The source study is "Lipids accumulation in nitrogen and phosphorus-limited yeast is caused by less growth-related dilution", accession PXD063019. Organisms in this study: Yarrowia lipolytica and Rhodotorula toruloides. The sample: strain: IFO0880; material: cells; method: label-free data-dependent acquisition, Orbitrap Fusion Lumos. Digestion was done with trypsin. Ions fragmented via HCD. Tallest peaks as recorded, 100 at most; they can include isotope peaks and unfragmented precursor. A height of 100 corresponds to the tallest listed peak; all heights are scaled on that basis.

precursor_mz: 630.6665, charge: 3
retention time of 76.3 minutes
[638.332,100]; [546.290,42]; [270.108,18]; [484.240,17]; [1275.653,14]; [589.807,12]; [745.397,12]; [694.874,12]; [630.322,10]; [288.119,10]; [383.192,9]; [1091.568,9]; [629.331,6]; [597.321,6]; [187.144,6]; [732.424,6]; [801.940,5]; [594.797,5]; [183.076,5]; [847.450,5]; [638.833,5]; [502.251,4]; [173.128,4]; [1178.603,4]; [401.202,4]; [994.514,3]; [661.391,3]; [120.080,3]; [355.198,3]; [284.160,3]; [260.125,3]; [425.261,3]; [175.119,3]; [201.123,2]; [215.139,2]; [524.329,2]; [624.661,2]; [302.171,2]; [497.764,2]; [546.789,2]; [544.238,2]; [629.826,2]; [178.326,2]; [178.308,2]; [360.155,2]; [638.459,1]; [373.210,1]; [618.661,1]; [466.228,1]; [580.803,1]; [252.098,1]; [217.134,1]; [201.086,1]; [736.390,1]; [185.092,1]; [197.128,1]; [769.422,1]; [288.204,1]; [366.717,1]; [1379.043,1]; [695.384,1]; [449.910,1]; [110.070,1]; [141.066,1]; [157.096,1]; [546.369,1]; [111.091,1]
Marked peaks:
175.119  y1 +R
288.204  y2 +L
425.261  y3 +H
524.329  y4 +V
661.391  y5 +H
732.424  y6 +A
366.717  y6 2+
847.450  y7 +D
994.514  y8 +F
497.764  y8 2+
1091.568  y9 +P
546.290  y9 2+
1178.603  y10 +S
589.807  y10 2+
1275.653  y11 +P
638.332  y11 2+
694.874  y12 2+ +I
745.397  y13 2+ +T
801.940  y14 2+ +I
201.086  b2 +(ac)-SA
288.119  b3 +S
401.202  b4 +I
502.251  b5 +T
580.803  y10-H2O 2+
736.390  y13-H2O 2+
183.076  b2-H2O
270.108  b3-H2O
383.192  b4-H2O
484.240  b5-H2O
597.321  b6-H2O
260.125  a3
373.210  a4
624.661  prec-H2O 3+
157.096  internal PS-CO
173.128  internal SI-CO
185.092  internal PS
187.144  internal IT-CO
197.128  internal IT-H2O
201.123  internal SI
215.139  internal IT
284.160  internal SIT-H2O
302.171  internal SIT
360.155  internal PFD
544.238  internal PSPFD
110.070  imm. H
120.080  imm. F
546.789  y9 2+ isotope
638.833  y11 2+ isotope
Likeliest peptide: (ac)-SASITIPSPFDAHVHLR
Probability correct: 99%
PTMs: acetylation on the N-terminus; Chemical formula: C85H132N24O25; Theoretical neutral mass: 1888.9795 Da; Share of listed intensity explained: 89%; Neutral mass: 1888.978 Da; Order taken from the database: S1-A2